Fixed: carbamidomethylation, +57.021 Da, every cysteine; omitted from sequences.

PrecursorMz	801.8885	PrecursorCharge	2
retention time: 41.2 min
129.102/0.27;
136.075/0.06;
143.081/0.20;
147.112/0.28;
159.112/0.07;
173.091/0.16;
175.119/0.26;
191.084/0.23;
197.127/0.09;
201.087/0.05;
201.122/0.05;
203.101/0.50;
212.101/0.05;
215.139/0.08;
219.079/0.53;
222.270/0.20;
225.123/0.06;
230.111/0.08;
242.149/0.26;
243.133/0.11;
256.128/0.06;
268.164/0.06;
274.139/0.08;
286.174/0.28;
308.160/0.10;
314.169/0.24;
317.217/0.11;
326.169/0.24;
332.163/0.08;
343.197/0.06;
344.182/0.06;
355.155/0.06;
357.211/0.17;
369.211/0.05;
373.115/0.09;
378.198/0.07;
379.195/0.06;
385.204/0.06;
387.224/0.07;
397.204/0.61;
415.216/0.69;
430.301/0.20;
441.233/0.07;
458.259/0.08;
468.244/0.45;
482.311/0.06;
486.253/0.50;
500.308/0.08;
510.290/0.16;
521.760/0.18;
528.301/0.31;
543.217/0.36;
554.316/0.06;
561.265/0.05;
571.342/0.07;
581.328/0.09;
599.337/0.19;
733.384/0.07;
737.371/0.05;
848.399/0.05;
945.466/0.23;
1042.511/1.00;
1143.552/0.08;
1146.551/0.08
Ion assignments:
y1 +K 147.11
y4 +SGS 378.20
y7 +QNL 733.38
y8 +D 848.40
y9 +P 945.47
y10 +P 1042.51
y10^2+ 521.76
y11 +T 1143.55
b2 +SM 219.08
b3 +L 332.16
b5 +QT 561.27
y1-H2O 129.10
y3-NH3 274.14
b7-H2O 737.37
a2 191.08
internal LQT 343.20
Candidates: {"SMLQTPPDQNLSGSK": "99%"}
Elemental formula: C66H111N19O25S
Mass error: -5.9 ppm
Bond coverage: 9 of 14
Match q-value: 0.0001
Source protein: Serine/arginine repetitive matrix protein 2 (Srrm2, Q8BTI8)
Protein's organism: Mus musculus
Measured neutral mass: 1601.762 Da
Order not shown by the fragments: S1-M2, Q9-L11, S12-S14

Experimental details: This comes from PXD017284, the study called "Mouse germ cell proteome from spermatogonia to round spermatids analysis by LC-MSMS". The sample comes from Mus musculus. Sample details: material: male germ cells; fraction: fraction 2. Digested with trypsin. How were the spectra acquired? On Q Exactive HF, using HCD.